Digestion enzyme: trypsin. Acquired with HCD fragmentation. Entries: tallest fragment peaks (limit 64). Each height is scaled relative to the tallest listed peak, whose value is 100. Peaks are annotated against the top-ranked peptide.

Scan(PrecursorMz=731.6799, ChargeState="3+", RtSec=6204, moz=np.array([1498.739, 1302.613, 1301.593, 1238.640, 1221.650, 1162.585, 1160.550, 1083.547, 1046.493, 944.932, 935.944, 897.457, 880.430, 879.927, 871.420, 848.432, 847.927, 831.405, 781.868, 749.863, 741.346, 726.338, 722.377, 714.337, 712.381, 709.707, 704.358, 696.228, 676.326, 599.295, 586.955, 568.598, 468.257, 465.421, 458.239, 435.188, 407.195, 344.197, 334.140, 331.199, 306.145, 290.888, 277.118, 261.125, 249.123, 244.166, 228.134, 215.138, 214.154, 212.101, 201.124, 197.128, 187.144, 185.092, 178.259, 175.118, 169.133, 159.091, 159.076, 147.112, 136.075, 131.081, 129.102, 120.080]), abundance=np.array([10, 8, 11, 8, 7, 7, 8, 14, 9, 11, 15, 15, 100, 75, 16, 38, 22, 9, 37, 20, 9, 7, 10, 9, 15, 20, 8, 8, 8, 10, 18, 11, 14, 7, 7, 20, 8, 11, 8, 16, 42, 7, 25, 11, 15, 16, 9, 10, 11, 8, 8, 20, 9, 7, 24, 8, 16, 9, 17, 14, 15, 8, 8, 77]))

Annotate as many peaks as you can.
120.080: immonium F; 129.102: y1-H2O; 131.081: a2; 147.112: y1; 159.076: b2; 159.091: immonium W; 169.133: internal PV-CO; 185.092: internal SP; 197.128: internal PV; 244.166: y2; 249.123: internal FE-CO; 277.118: internal FE; 306.145: b3; 331.199: y3; 334.140: internal GFE; 344.197: internal PVF; 407.195: a4; 435.188: b4; 458.239: internal PVFN; 468.257: y4; 599.295: y5; 712.381: y6; 749.863: y13-CH4SO 2+; 781.868: y13 2+; 831.405: y14 2+; 847.927: y15-CH4SO 2+; 848.432: y15-CH4SO 2+ isotope; 871.420: y15-NH3 2+; 879.927: y15 2+; 880.430: y8-NH3; 897.457: y8; 935.944: y16-NH3 2+; 1046.493: y18 2+; 1083.547: y9

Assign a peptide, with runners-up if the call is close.
TGFEPVFNAM(ox)WNALMHSPK
Assignment confidence: 99%

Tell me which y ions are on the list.
y1, y2, y3, y4, y5, y6, y8, y9, y13, y14, y15 and y18.

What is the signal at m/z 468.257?
The m/z 468.257 peak is y4, meaning the last 4 residues (HSPK), charge 1+.

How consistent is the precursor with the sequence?
Compared with the calculated m/z (731.6800), the error amounts to -0.2 ppm.

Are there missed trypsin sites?
Missed cleavages: none.